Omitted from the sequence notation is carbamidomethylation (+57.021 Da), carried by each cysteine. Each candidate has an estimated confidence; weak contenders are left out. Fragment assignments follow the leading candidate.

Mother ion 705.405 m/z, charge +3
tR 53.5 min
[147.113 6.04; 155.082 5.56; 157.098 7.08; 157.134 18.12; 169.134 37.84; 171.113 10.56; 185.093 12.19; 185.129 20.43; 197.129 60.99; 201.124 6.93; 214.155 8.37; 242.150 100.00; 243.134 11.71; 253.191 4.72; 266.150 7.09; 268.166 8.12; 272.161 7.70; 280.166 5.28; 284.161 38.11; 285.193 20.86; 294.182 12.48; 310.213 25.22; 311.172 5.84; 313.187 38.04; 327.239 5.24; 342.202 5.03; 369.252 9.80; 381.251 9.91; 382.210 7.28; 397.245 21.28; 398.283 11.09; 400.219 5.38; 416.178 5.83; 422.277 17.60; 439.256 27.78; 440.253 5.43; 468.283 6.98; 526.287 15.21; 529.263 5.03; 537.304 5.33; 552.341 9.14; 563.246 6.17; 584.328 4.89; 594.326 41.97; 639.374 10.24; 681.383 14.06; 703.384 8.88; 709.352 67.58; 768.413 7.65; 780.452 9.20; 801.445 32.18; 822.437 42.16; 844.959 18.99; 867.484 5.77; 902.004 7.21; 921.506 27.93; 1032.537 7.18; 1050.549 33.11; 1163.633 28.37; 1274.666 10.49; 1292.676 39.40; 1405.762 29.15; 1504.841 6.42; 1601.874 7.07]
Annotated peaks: 147.113 y1 +K | 294.182 y2 +F | 422.277 y3 +K | 537.304 y4 +D | 594.326 y5 +G | 709.352 y6 +D | 822.437 y7 +L | 921.506 y8 +V | 1050.549 y9 +E | 1163.633 y10 +L | 1292.676 y11 +E | 1405.762 y12 +I | 703.384 y12^2 | 1504.841 y13 +V | 1601.874 y14 +P | 801.445 y14^2 | 844.959 y15^2 +S | 242.150 b3 +AGL | 313.187 b4 +A | 1032.537 y9-18 | 1274.666 y11-18 | 902.004 b18-18^2 | 214.155 a3 | 285.193 a4 | 157.098 internal-SP-28 | 157.134 internal-LA-28 | 169.134 internal-PV-28 | 171.113 internal-GL | 185.093 internal-SP | 185.129 internal-LA | 197.129 internal-PV | 201.124 internal-LS | 243.134 internal-IE | 266.150 internal-SPV-18 | 272.161 internal-ALS | 284.161 internal-SPV | 310.213 internal-PVI | 342.202 internal-VIE | 397.245 internal-LSPV | 416.178 internal-DGDK | 439.256 internal-PVIE | 552.341 internal-PVIEL | 681.383 internal-PVIELE
Match: AGLALSPVIELEVLDGDKFK
Est. probability: 99%
Elemental formula: C97H160N22O30
Calculated monoisotopic mass: 2113.1671 Da
Bond coverage: 17 of 19
Residues the ladder does not order: A1-L3

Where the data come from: Conditions of this sample: material: dried whole insect powder. Cleaved with trypsin. The data come from Q Exactive HF.